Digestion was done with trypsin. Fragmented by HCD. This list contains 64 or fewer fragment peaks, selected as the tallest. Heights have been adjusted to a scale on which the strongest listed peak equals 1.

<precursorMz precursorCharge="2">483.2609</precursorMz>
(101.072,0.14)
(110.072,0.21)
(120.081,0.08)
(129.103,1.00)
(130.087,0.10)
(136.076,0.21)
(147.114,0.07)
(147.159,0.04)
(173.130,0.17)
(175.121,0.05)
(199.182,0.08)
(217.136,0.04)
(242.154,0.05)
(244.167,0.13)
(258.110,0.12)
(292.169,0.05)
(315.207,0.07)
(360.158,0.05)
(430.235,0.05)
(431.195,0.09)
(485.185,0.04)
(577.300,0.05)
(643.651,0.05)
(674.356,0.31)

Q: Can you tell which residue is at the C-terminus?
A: Lysine [K].

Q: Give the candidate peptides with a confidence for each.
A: YKPFN[Deamidated]APK, probability 0.98

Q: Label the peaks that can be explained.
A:
129.103: y1-H2O
674.356: y6
136.076: Imm-Y
244.167: y2
130.087: y1-NH3
431.195: PFN[Deamidated]A internal
120.081: Imm-F
147.114: y1
315.207: y3
430.235: y4
577.300: y5
360.158: PFN[Deamidated] internal
292.169: b2

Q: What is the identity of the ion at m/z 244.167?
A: m/z 244.167 is identified as y2, representing the last 2 residues (PK), charge 1+.

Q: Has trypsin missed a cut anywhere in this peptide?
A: The peptide contains none.